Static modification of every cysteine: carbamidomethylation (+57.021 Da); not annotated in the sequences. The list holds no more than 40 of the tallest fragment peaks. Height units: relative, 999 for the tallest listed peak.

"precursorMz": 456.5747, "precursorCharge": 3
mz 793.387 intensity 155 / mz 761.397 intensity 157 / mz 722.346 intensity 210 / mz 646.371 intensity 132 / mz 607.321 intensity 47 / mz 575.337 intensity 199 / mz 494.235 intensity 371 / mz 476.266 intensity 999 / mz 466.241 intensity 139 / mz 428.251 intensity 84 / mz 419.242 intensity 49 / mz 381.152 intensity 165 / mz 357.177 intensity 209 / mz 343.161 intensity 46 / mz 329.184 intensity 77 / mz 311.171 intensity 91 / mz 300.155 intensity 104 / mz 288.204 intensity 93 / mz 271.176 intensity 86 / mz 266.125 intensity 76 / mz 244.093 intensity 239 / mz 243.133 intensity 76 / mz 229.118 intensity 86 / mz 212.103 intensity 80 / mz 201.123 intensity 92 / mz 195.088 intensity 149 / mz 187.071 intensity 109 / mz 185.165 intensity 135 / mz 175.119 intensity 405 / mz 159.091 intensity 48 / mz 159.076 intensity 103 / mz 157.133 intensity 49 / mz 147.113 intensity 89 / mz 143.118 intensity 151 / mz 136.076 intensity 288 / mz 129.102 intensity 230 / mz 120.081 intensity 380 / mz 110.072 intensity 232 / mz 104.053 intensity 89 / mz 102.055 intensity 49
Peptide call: GHADLIDAVGMLR (confident)
Modified residues: none
Intensity explained: 65%
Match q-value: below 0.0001
Protein's organism: Myxococcus xanthus
Residues the ladder does not order: G1-H2
Assigned peaks: 104.053 is immonium M | 110.072 is immonium H | 159.076 is AD-28 internal | 175.119 is y1 | 187.071 is AD internal | 195.088 is b2 | 201.123 is DL-28 internal | 229.118 is DL internal | 266.125 is b3 | 271.176 is y2-17 | 288.204 is y2 | 300.155 is ADL internal | 343.161 is DAVG internal | 381.152 is b4 | 419.242 is y3 | 466.241 is b10-18^2 | 476.266 is y4 | 494.235 is b5 | 575.337 is y5 | 607.321 is b6 | 646.371 is y6 | 722.346 is b7 | 761.397 is y7 | 793.387 is b8

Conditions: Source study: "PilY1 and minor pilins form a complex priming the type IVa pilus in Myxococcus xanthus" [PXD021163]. Biological source: Myxococcus xanthus DK 1622. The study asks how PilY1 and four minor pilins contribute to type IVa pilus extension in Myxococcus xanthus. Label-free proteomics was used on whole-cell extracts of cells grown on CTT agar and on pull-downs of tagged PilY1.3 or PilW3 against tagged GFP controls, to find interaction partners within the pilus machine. Experimental condition: strain: DK1622 derivative. Proteins were cut into peptides with trypsin. Instrument for these spectra: Q Exactive.